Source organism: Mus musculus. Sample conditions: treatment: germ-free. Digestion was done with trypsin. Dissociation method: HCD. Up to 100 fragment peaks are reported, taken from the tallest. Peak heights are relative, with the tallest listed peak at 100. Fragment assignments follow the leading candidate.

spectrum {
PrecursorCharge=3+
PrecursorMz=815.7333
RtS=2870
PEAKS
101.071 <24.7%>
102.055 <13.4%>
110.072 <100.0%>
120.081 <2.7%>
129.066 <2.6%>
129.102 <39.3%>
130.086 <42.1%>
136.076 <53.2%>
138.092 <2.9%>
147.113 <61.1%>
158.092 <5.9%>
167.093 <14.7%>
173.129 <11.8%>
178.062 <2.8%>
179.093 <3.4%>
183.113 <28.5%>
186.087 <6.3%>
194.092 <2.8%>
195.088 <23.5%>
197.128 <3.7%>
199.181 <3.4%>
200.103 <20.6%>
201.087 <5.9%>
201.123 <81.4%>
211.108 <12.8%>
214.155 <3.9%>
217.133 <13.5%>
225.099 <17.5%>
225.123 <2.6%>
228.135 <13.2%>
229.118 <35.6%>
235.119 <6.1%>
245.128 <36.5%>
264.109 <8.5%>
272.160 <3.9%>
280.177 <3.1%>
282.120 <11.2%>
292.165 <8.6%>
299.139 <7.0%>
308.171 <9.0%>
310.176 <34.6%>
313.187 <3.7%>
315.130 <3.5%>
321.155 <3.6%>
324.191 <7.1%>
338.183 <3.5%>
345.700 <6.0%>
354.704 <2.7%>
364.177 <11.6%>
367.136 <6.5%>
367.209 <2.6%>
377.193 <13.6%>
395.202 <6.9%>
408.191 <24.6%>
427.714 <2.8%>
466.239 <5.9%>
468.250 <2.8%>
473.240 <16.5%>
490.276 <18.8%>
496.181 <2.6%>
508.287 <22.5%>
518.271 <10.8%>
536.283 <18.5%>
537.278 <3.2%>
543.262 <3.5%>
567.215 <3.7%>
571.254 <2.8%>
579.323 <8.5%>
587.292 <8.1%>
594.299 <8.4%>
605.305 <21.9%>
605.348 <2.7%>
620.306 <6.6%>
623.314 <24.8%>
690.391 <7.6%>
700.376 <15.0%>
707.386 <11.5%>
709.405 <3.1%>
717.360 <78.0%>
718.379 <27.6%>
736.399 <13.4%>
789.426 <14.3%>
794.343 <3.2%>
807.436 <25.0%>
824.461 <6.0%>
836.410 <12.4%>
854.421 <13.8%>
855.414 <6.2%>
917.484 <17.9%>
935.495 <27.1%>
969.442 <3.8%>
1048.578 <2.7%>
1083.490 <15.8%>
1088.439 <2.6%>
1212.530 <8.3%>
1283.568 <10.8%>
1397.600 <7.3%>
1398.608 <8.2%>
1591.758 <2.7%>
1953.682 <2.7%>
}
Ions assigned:
ion	m/z
imm(Q)	101.071
a1	102.055
imm(H)	110.072
imm(F)	120.081
y1-H2O	129.102
y1-NH3	130.086
imm(Y)	136.076
y1	147.113
internal NA-CO	158.092
internal GH-CO	167.093
internal NA	186.087
internal GH	195.088
internal AQ	200.103
internal AE	201.087
a2	201.123
b2-H2O	211.108
internal PF-CO	217.133
internal HS	225.099
internal LN	228.135
b2	229.118
internal HP	235.119
internal PF	245.128
internal GHS-H2O	264.109
internal SIA	272.160
internal GHS	282.120
y2-H2O	292.165
internal LGH	308.171
y2	310.176
internal IAQ	313.187
internal NAE	315.130
b3-H2O	324.191
internal HSI	338.183
internal NDH	367.136
internal LGHS	395.202
internal PFY	408.191
y6²⁺	427.714
b9²⁺	468.250
y3	473.240
internal ENDH	496.181
a5	508.287
b5-H2O	518.271
b5	536.283
internal PFYY	571.254
b6-H2O	605.305
y4	620.306
b6	623.314
y5	717.360
b7	736.399
b8-H2O	789.426
b8	807.436
y6	854.421
b9-H2O	917.484
b9	935.495
y7	969.442
b10	1048.578
y8	1083.490
y9	1212.530
y10	1283.568
y11	1397.600
y11 iso1	1398.608
b15	1591.758
Possible sequences:
  EVLGHSIAQLNAENDHPFYYK, probability 0.99
Mods: none
Chemical formula: C111H161N29O34
Matched intensity: 80%
Bond coverage: 17 of 20
Taxon: Mus musculus
Neutral mass: 2444.178 Da
Residues whose order the peaks leave open: E1-V2, L3-H5